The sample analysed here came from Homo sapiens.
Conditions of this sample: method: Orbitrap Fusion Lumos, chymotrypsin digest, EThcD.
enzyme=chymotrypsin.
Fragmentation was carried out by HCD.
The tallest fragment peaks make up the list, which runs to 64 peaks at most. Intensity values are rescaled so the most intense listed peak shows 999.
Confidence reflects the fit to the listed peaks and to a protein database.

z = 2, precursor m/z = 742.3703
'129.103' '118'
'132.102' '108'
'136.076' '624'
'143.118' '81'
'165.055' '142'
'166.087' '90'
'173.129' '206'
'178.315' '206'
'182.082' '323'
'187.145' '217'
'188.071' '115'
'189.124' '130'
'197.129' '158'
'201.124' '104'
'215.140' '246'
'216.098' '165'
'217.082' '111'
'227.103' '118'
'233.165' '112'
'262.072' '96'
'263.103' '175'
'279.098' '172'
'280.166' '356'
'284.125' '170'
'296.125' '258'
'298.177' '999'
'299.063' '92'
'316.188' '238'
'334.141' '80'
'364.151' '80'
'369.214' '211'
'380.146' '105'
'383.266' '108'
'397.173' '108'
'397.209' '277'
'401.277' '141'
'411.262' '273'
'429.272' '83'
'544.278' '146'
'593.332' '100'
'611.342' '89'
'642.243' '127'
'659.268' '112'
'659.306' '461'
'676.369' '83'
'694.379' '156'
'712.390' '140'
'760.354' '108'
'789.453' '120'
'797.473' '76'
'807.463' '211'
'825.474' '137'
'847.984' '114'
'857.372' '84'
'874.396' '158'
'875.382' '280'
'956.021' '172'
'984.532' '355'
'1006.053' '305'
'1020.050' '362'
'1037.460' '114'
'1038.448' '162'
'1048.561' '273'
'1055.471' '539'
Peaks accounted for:
y1+ +Y	182.082
y2+ +N	296.125
y3+ +T	397.173
y5+ +FD	659.268
y9+	1055.471
b2+ +LT	215.140
b3+ +T	316.188
b4+ +L	429.272
b7+ +PEG	712.390
b8+ +I	825.474
y2-NH3+	279.098
y3-NH3+	380.146
y5-NH3+	642.243
y9-H2O+	1037.460
y9-NH3+	1038.448
b2-H2O+	197.129
b3-H2O+	298.177
b4-H2O+	411.262
b7-H2O+	694.379
b8-H2O+	807.463
a2+	187.145
a4+	401.277
internal TN	216.098
internal DT	217.082
internal PE	227.103
internal FD	263.103
internal PEG	284.125
internal FDT	364.151
internal LPEG	397.209
internal PEGIF	544.278
internal PEGIFD	659.306
imm(Y)	136.076
Top candidate: LTTLPEGIFDTNY
Posterior probability: 99%
Protein: Carboxypeptidase N subunit 2 (CPN2, P22792)
Residues: 373-385
Taxon: Homo sapiens
Cleavage: one end was not made by the enzyme
Stretches of unproven order: L1-T2, P5-G7, F9-D10